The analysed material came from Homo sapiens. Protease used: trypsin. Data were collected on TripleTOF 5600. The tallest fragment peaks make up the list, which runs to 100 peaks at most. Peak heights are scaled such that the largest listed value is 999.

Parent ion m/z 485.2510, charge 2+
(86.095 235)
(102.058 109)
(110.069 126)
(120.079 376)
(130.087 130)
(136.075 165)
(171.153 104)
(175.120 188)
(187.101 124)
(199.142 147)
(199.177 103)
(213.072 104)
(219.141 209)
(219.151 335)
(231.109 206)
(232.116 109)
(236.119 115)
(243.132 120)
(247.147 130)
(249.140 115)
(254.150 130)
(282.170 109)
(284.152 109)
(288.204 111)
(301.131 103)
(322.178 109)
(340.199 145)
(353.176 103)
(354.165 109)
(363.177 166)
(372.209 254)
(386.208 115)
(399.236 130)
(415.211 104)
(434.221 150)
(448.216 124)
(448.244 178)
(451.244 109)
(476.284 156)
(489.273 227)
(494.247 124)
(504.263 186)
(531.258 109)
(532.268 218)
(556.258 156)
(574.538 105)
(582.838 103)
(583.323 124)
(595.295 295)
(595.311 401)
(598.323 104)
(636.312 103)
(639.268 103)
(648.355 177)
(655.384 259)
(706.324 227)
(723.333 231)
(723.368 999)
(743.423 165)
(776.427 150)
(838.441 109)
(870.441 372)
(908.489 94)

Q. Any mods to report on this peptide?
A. Yes, specifically carbamidomethylation on C5.

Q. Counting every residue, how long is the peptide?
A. The peptide has 7 residues.

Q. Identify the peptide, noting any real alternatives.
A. VFQFC[+57.0215]LR
P(correct): 98%

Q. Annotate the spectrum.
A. [(175.120, "y1"), (288.204, "y2"), (448.244, "y3"), (595.311, "y4"), (723.368, "y5"), (870.441, "y6"), (247.147, "b2"), (504.263, "b4-H2O"), (219.151, "a2"), (86.095, "Imm-L/I"), (120.079, "Imm-F")]

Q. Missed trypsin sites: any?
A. No site was missed.

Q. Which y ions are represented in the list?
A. y1, y2, y3, y4, y5 and y6.

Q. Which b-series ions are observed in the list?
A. b2.

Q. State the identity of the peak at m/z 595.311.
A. m/z 595.311 = y4; the last 4 residues (FCLR), charge 1+.